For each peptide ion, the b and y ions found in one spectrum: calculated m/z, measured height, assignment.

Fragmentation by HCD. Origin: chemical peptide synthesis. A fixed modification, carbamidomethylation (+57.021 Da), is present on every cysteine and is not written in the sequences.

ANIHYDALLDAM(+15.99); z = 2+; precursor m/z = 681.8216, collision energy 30
166.053 (int. 100) (y(1))
237.090 (int. 50) (y(2))
352.117 (int. 19) (y(3))
436.230 (int. 15) (b(4))
465.201 (int. 6) (y(4))
563.780 (int. 6) (b(10)(2+))
599.294 (int. 12) (b(5))
714.321 (int. 12) (b(6))
785.358 (int. 37) (b(7))
898.442 (int. 49) (b(8))
1011.526 (int. 11) (b(9))
1126.553 (int. 29) (b(10))
1197.590 (int. 11) (b(11))

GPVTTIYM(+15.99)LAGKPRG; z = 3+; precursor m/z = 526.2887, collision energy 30
155.081 (int. 51) (b(2))
254.150 (int. 16) (b(3))
329.193 (int. 12) (y(3))
355.198 (int. 6) (b(4))
423.237 (int. 6) (y(8)(2+))
504.768 (int. 29) (y(9)(2+))
514.310 (int. 22) (y(5))
561.310 (int. 20) (y(10)(2+))
585.347 (int. 14) (y(6))
611.834 (int. 34) (y(11)(2+))
662.358 (int. 100) (y(12)(2+))
698.431 (int. 13) (y(7))
711.892 (int. 31) (y(13)(2+))
845.466 (int. 9) (y(8))
1008.530 (int. 7) (y(9))
1121.614 (int. 4) (y(10))

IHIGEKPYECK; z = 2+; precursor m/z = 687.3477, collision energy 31
147.113 (int. 6) (y(1))
251.150 (int. 100) (b(2))
307.143 (int. 20) (y(2))
364.234 (int. 23) (b(3))
436.186 (int. 4) (y(3))
505.734 (int. 1) (y(8)(2+))
550.298 (int. 5) (b(5))
562.276 (int. 7) (y(9)(2+))
599.249 (int. 2) (y(4))
630.806 (int. 42) (y(10)(2+))
678.393 (int. 2) (b(6))
696.302 (int. 48) (y(5))
824.397 (int. 10) (y(6))
938.509 (int. 2) (b(8))
953.440 (int. 4) (y(7))
1010.461 (int. 53) (y(8))
1067.552 (int. 4) (b(9))
1123.545 (int. 55) (y(9))
1227.583 (int. 1) (b(10))